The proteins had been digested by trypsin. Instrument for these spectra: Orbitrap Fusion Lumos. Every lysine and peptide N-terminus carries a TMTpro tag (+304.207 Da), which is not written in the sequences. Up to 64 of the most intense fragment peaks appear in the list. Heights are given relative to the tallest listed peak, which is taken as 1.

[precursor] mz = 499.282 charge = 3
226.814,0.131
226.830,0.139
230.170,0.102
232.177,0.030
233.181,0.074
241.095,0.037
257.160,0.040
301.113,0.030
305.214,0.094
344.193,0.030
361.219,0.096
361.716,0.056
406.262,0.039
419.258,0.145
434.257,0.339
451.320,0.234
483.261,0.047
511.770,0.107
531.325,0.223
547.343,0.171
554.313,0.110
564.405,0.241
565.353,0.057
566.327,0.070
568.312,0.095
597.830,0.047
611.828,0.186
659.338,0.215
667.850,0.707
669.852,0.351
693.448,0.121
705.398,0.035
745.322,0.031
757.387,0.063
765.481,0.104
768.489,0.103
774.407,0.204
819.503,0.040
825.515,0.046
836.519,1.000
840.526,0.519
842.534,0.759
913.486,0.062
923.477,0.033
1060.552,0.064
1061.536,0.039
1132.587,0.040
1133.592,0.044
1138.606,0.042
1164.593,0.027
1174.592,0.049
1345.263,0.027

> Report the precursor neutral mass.
1494.824 Da, i.e. (m/z − 1.00728) × 3.

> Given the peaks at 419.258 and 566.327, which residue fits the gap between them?
The match is phenylalanine (F): gap 147.069, residue mass 147.068.

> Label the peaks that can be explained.
m/z 361.219: y3 +SVR
m/z 531.325: y5 +GI
m/z 774.407: y7 +NE
m/z 419.258: b1 +N
m/z 566.327: b2 +F
m/z 361.716: b3^2 +R
m/z 483.261: b5^2 +NE
m/z 511.770: b6^2 +G
m/z 568.312: b7^2 +I
m/z 611.828: b8^2 +S
m/z 257.160: y2-17
m/z 344.193: y3-17
m/z 757.387: y7-17
m/z 913.486: y8-17
m/z 1060.552: y9-17
m/z 705.398: b3-17
m/z 305.214: cleaved tag

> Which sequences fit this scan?
NFRNEGISVR - very high, 99%

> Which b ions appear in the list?
b1, b2, b3, b5, b6, b7 and b8.

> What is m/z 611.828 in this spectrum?
It is b8^2 at m/z 611.828: the first 8 residues (NFRNEGIS), charge 2+.

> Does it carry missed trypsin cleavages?
Uncut after R3; total 1.